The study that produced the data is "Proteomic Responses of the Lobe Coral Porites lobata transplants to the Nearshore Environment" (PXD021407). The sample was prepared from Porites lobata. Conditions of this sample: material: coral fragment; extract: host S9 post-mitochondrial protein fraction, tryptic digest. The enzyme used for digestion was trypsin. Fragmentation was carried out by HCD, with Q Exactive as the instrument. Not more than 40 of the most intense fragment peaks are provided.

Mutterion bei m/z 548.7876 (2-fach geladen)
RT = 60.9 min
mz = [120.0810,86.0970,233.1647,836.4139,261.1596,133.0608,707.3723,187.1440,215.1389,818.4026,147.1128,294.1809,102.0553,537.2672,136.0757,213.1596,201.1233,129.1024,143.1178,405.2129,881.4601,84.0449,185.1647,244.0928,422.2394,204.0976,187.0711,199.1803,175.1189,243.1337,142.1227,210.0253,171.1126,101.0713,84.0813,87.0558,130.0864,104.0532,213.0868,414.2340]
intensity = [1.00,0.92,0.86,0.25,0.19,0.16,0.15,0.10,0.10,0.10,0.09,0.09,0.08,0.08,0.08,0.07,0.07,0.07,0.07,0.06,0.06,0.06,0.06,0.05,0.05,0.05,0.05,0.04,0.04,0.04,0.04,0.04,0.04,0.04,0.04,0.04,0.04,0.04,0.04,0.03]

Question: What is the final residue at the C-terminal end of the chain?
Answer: Lysine (K)

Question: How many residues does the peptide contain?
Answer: Residues: 9.

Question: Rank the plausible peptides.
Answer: FLEGIDQFK
Confidence in the match: very high

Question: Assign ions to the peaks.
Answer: 147.1128 is y1 +K, 294.1809 is y2 +F, 422.2394 is y3 +Q, 537.2672 is y4 +D, 707.3723 is y6 +GI, 836.4139 is y7 +E, 261.1596 is b2 +FL, 129.1024 is y1-18, 130.0864 is y1-17, 405.2129 is y3-17, 818.4026 is y7-18, 233.1647 is a2, 143.1178 is internal-GI-28, 171.1126 is internal-GI, 187.0711 is internal-EG, 215.1389 is internal-LE-28, 243.1337 is internal-LE, 244.0928 is internal-DQ, 84.0449 is immonium E-18, 84.0813 is immonium K-17, 86.0970 is immonium L/I, 101.0713 is immonium Q, 102.0553 is immonium E, 120.0810 is immonium F

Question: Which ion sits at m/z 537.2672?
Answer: The m/z 537.2672 peak is y4, meaning the last 4 residues (DQFK), charge 1+.